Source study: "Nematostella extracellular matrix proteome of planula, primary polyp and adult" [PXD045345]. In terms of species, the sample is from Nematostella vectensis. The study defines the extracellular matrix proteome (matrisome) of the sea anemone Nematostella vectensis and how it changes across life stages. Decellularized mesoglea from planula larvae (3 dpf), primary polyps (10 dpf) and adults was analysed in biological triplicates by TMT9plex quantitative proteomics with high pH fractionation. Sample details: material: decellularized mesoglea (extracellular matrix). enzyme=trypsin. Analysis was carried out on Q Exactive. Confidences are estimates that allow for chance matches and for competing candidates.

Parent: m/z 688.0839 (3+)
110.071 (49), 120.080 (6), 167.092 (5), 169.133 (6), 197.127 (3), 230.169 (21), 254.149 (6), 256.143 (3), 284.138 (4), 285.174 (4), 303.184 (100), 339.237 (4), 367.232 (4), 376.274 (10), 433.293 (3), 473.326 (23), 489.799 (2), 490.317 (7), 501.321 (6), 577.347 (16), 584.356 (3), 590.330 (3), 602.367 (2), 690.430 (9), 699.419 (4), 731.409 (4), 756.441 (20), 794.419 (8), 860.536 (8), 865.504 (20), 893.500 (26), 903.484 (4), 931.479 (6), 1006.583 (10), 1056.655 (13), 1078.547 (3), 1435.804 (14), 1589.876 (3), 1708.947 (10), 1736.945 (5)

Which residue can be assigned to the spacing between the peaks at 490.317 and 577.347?
For a gap of 87.030, the match is serine (S), with residue mass 87.032.

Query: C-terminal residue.
K, lysine.

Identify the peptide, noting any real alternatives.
{"(+229.16)-GLTPTGHLPVGLLSGGK(+229.16)": "98%"}

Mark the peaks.
110.071  imm. H
169.133  PV-CO internal
197.127  PV internal
230.169  cleaved tag
254.149  PVG internal
367.232  LPVG internal
376.274  y1
433.293  y2
473.326  a3
490.317  y3
501.321  b3
577.347  y4
690.430  y5
699.419  b5
756.441  b6
860.536  y7
865.504  a7
893.500  b7
1006.583  b8
1056.655  y9

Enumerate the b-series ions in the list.
b3, b5, b6, b7 and b8.

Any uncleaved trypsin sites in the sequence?
None.